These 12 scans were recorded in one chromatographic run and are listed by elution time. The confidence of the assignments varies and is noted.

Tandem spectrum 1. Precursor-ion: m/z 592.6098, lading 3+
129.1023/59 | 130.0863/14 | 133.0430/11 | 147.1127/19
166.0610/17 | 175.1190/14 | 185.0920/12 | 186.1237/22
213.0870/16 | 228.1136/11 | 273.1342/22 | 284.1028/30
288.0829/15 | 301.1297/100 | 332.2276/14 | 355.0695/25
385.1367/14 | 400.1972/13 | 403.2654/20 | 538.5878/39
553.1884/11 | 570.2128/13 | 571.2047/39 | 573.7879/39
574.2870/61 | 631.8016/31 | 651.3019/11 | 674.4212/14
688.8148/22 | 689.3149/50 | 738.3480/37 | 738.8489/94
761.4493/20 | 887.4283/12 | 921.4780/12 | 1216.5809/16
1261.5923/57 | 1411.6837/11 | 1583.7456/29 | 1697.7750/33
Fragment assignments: 175.1190: y1, 573.7879: y9(2+), 1261.5923: y10, 688.8148: y11(2+), 738.3480: y12(2+), 301.1297: b2, 400.1972: b3, 273.1342: a2
ID: YHVDN(+0.98)NQPRPESYR
Chance of being right: 85%
Other possibilities: none of these [15%]
Chemical formula: C76H110N24O26
Mass error: +3.0 ppm
Explained intensity: 28%
Cleavages seen: 5 of 13
Precursor neutral mass: 1774.808 Da
Order not fixed by the main ion series: Y1-H2, N6-Y13

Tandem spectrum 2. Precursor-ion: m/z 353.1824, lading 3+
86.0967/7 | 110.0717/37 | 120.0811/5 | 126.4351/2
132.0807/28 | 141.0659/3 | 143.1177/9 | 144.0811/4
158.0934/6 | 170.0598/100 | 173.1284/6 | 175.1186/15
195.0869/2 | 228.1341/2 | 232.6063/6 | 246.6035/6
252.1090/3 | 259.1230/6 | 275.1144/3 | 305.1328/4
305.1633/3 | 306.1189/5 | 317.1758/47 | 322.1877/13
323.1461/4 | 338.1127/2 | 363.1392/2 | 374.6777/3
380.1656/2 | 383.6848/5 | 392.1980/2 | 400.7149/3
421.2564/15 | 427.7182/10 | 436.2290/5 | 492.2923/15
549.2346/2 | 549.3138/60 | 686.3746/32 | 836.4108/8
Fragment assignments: 175.1186: y1, 322.1877: y2, 421.2564: y3, 492.2923: y4, 549.3138: y5, 686.3746: y6, 400.7149: y7(2+), 436.2290: y8(2+), 158.0934: y1-NH3, 305.1633: y2-NH3, 392.1980: y7-NH3(2+), 427.7182: y8-NH3(2+), 246.6035: b4-NH3(2+), 275.1144: b5-NH3(2+), 195.0869: int HG, 228.1341: int GAV, 252.1090: int NH, 323.1461: int ANH, 380.1656: int ANHG, 110.0717: Imm-H, 120.0811: Imm-F
ID: WANHGAVFR
Chance of being right: 99%
Chemical formula: C49H68N16O11
Mass error: +0.0 ppm
Explained intensity: 50%
Cleavages seen: 8 of 8
Precursor neutral mass: 1056.525 Da
Order not fixed by the main ion series: none

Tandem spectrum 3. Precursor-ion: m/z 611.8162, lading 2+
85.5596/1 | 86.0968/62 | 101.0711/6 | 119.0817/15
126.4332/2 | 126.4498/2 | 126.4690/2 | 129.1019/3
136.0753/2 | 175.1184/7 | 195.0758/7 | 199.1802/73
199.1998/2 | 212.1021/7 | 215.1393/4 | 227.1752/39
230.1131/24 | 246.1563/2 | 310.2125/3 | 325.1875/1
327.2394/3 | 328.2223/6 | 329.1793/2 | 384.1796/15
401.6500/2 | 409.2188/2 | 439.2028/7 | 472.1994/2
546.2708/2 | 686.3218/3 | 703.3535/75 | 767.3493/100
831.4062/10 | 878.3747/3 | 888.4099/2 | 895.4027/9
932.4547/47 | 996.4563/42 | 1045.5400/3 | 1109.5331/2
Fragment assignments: 175.1184: y1, 246.1563: y2, 409.2188: y3, 767.3493: y6, 384.1796: y6(2+), 895.4027: y7, 996.4563: y8, 1109.5331: y9, 227.1752: b2, 328.2223: b3, 703.3535: y6-CH4SO, 831.4062: y7-CH4SO, 878.3747: y7-NH3, 932.4547: y8-CH4SO, 1045.5400: y9-CH4SO, 546.2708: y9-H2O(2+), 310.2125: b3-H2O, 199.1802: a2, 212.1021: int PN, 215.1393: int IT, 230.1131: int TQ, 86.0968: Imm-L/I, 101.0711: Imm-Q, 136.0753: Imm-Y
ID: IITQPNM(+15.99)YAR
Chance of being right: 98%
Chemical formula: C53H87N15O16S
Mass error: +0.2 ppm
Explained intensity: 91%
Cleavages seen: 7 of 9
Precursor neutral mass: 1221.618 Da
Order not fixed by the main ion series: P5-M7

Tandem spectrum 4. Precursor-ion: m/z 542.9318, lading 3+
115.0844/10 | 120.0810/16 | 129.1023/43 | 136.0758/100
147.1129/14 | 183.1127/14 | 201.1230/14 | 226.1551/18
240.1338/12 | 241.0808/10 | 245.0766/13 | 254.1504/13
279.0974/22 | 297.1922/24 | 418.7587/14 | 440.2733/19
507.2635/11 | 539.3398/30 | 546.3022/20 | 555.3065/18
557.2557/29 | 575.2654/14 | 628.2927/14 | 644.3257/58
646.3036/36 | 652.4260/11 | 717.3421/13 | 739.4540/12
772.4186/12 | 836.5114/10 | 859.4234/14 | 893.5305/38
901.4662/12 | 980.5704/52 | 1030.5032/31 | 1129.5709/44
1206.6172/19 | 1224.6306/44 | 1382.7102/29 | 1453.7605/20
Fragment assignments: 628.2927: y11(2+), 717.3421: b14-H2O(2+), 201.1230: a2
ID: EVAAETAEESIHSPR via the M+1 peak
Chance of being right: 55%
Other possibilities: SVSM(+15.99)DAFKQAEIER [5%]; none of these [40%]
More than one sequence is compatible with the scan.
Precursor neutral mass: 1625.774 Da (M+1 peak)

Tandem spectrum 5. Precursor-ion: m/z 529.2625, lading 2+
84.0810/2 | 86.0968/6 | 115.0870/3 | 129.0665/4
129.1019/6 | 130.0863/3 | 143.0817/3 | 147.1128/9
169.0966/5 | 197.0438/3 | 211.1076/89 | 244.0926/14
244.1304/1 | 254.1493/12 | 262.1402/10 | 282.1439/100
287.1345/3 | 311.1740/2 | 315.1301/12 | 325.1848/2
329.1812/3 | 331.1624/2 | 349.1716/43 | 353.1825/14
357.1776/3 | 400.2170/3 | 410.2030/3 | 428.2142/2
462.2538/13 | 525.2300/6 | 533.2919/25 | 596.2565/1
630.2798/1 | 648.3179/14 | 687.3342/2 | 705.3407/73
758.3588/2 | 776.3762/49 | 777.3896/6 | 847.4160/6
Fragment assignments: 147.1128: y1, 262.1402: y2, 349.1716: y3, 462.2538: y4, 533.2919: y5, 648.3179: y6, 705.3407: y7, 776.3762: y8, 847.4160: y9, 211.1076: b2, 282.1439: b3, 353.1825: b4, 410.2030: b5, 525.2300: b6, 129.1019: y1-H2O, 130.0863: y1-NH3, 244.1304: y2-H2O, 331.1624: y3-H2O, 687.3342: y7-H2O, 254.1493: a3, 325.1848: a4, 115.0870: int AA-CO, 129.0665: int AG, 143.0817: int AA, 244.0926: int AGD, 315.1301: int AAGD, 357.1776: int GDAI, 84.0810: Imm-K-NH3, 86.0968: Imm-L/I
ID: LN(-17.03)AAGDAISDK
Chance of being right: 75%
Other possibilities: none of these [25%]
Precursor neutral mass: 1056.510 Da

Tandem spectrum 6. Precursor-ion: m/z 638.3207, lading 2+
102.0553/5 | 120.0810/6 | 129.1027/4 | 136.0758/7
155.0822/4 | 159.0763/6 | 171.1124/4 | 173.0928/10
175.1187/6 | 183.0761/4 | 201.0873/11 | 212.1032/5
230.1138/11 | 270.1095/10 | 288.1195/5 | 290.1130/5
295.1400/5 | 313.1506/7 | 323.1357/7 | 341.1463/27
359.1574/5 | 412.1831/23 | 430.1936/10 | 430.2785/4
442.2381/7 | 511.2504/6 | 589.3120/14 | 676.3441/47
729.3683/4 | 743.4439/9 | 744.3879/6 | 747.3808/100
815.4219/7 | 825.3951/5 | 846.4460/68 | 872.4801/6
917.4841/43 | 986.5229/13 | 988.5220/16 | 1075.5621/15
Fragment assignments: 175.1187: y1, 442.2381: y4, 589.3120: y5, 676.3441: y6, 747.3808: y7, 846.4460: y8, 917.4841: y9, 988.5220: y10, 1075.5621: y11, 201.0873: b2, 288.1195: b3, 359.1574: b4, 430.1936: b5, 729.3683: y7-H2O, 183.0761: b2-H2O, 270.1095: b3-H2O, 341.1463: b4-H2O, 412.1831: b5-H2O, 511.2504: b6-H2O, 102.0553: a1, 173.0928: a2, 159.0763: int AS, 171.1124: int AV, 212.1032: int ASA-H2O, 230.1138: int ASA, 120.0810: Imm-F
ID: EASAAVASFIN(-17.03)GR
Chance of being right: 70%
Other possibilities: none of these [30%]
Precursor neutral mass: 1274.627 Da

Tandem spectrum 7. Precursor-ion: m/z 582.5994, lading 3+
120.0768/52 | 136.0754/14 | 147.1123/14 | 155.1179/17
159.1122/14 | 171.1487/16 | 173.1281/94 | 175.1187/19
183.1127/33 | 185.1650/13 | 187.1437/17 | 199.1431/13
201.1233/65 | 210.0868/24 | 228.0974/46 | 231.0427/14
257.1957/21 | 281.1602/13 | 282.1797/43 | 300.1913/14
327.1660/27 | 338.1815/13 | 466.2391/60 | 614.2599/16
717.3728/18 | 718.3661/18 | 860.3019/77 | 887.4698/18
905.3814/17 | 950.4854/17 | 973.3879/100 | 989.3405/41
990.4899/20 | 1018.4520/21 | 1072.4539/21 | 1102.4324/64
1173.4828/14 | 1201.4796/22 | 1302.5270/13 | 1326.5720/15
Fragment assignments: 175.1187: y1, 338.1815: y2, 466.2391: y4, 989.3405: y6, 1102.4324: y7, 1201.4796: y8, 1302.5270: y9, 228.0974: b3-H2O, 327.1660: b4-H2O, 282.1797: int TVV-H2O, 300.1913: int TVV, 136.0754: Imm-Y
ID: GSTVVTVLC(+305.07)DGAYR
Chance of being right: 90%
Chemical formula: C71H116N20O27S2
Mass error: +0.2 ppm
Explained intensity: 32%
Cleavages seen: 7 of 13
Precursor neutral mass: 1744.776 Da
Order not fixed by the main ion series: G1-V5, C9-D10, G11-A12

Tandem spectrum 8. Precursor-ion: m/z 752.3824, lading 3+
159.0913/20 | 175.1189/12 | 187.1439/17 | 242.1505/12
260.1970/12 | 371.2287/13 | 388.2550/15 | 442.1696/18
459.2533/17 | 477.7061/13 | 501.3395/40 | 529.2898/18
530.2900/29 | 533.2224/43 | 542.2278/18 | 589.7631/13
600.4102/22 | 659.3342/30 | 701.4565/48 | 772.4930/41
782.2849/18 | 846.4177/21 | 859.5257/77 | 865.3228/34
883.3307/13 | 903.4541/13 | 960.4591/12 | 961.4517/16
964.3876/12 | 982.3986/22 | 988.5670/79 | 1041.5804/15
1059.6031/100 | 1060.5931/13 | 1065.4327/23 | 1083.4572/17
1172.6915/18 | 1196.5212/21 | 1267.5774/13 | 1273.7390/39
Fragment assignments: no ion series assigned
ID: no peptide assigned
Precursor neutral mass: 2254.125 Da

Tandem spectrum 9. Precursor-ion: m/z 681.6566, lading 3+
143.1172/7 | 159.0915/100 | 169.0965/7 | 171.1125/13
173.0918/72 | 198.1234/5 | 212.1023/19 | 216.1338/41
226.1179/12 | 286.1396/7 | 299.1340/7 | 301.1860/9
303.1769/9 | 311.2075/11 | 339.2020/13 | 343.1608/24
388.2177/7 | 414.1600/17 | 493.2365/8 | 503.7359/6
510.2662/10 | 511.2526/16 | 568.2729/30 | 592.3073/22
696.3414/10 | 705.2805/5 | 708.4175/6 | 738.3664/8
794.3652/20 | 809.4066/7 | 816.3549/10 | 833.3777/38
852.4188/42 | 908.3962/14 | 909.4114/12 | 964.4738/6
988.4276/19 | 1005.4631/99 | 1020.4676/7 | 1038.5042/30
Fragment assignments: 173.0918: y2, 301.1860: y3, 388.2177: y4, 592.3073: y6, 794.3652: y8, 1005.4631: y10, 171.1125: b2, 343.1608: b4, 511.2526: b6, 568.2729: b7, 852.4188: b10, 1038.5042: b11, 988.4276: y10-NH3, 493.2365: b6-H2O, 143.1172: a2, 169.0965: int PA, 198.1234: int SK-H2O, 212.1023: int PN, 216.1338: int SK, 226.1179: int PAG, 299.1340: int PNS, 339.2020: int PAGL, 414.1600: int PNSD, 510.2662: int PAGLGN, 159.0915: Imm-W
ID: IGGDPAGLGNWPNSDGFSKPG
Chance of being right: 99%
Chemical formula: C90H131N25O30
Mass error: -0.7 ppm
Explained intensity: 81%
Cleavages seen: 11 of 20
Precursor neutral mass: 2041.948 Da
Order not fixed by the main ion series: I1-G2, G3-D4, P5-A6, L8-N10, P12-N13, S14-D15, G16-F17, P20-G21

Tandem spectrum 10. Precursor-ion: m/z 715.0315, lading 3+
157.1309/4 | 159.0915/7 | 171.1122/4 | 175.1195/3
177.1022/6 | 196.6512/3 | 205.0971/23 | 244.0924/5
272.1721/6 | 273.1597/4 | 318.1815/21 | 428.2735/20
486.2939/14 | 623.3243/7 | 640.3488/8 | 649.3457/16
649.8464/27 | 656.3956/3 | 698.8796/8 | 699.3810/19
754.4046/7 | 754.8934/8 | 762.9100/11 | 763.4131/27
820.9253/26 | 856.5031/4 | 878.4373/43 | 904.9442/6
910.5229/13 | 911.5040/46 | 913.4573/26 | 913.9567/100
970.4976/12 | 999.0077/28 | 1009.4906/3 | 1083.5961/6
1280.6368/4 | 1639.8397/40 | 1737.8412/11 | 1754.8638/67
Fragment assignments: 175.1195: y1, 272.1721: y2, 428.2735: y3, 640.3488: y5, 911.5040: y8, 649.3457: y12(2+), 698.8796: y13(2+), 763.4131: y14(2+), 820.9253: y15(2+), 1754.8638: y16, 913.4573: y17(2+), 205.0971: b2, 318.1815: b3, 623.3243: y5-NH3, 754.4046: y14-H2O(2+), 754.8934: y14-NH3(2+), 1737.8412: y16-NH3, 904.9442: y17-NH3(2+), 177.1022: a2, 171.1122: int GL
ID: FGLANDQ(+0.98)VSAIDSALPDRPR
Chance of being right: 50%
Other possibilities: FGLAN(+0.98)DQVSAIDSALPDRPR [35%]; none of these [15%]
Localization is not certain.
Precursor neutral mass: 2142.073 Da

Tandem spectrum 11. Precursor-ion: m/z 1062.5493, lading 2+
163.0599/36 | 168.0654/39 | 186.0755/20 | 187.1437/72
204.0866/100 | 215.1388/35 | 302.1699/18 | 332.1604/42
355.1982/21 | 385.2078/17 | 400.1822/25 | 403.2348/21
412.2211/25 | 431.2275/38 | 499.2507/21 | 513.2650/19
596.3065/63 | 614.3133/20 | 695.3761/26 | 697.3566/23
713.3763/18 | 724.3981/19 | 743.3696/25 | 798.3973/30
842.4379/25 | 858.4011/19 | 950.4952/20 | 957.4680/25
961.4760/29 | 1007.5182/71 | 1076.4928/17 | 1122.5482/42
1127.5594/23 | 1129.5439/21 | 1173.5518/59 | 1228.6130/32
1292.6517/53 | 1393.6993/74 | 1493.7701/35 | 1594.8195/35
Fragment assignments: 499.2507: y4, 596.3065: y5, 724.3981: y6, 950.4952: y8, 1007.5182: y9, 1122.5482: y10, 1292.6517: y12, 1393.6993: y13, 697.3566: y13(2+), 215.1388: b2, 302.1699: b3, 385.2078: b4-H2O, 513.2650: b5-H2O, 614.3133: b6-H2O, 713.3763: b7-H2O, 187.1437: a2, 332.1604: int PYA, 355.1982: int PEK, 412.2211: int GPEK, 431.2275: int PYAV
ID: TISTQTVTGIDGPEKPYAVF
Chance of being right: 99%
Chemical formula: C96H150N22O32
Mass error: +2.5 ppm
Explained intensity: 52%
Cleavages seen: 10 of 19
Precursor neutral mass: 2123.084 Da
Order not fixed by the main ion series: T1-I2, T4-V7, G9-I10, P13-E14, Y17-F20

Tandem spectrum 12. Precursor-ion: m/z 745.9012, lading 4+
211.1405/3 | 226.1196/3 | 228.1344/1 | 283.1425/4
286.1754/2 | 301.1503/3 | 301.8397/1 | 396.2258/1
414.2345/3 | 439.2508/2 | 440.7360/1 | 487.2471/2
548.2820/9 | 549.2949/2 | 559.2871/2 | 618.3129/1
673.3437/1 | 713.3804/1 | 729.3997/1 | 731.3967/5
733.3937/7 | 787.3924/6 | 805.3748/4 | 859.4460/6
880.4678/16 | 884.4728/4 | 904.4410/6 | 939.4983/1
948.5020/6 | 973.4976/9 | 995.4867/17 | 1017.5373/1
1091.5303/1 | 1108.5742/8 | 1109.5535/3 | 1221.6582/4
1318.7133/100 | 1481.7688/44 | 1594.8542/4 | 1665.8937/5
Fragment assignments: 226.1196: y3(2+), 548.2820: y4, 733.3937: y6, 880.4678: y7, 440.7360: y7(2+), 995.4867: y8, 1108.5742: y9, 1221.6582: y10, 1318.7133: y11, 1481.7688: y12, 1594.8542: y13, 1665.8937: y14, 618.3129: b6, 731.3967: b7, 859.4460: b8, 973.4976: b9, 487.2471: b9(2+), 1091.5303: y9-NH3, 939.4983: y17-NH3(2+), 301.1503: b6-NH3(2+), 713.3804: b7-H2O, 228.1344: int NL, 286.1754: int TAL, 439.2508: int PLID
ID: SVDKTSIQNLGATALYPLIDFGKPFER
Chance of being right: 99%
Chemical formula: C136H214N34O41
Mass error: +1.7 ppm
Explained intensity: 83%
Cleavages seen: 15 of 26
Precursor neutral mass: 2979.576 Da
Order not fixed by the main ion series: S1-S6, L10-T13, G22-K23, F25-R27

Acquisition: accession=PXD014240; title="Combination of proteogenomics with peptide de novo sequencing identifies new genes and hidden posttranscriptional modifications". In terms of species, the sample is from Sordaria macrospora. Sample details: strain: R19027 (wild type); genotype: wild type; genome: PRJNA391581; material: mycelium; time: 7 days; medium: BMM liquid medium; method: trypsin digestion, pH 8. The proteins had been digested by trypsin.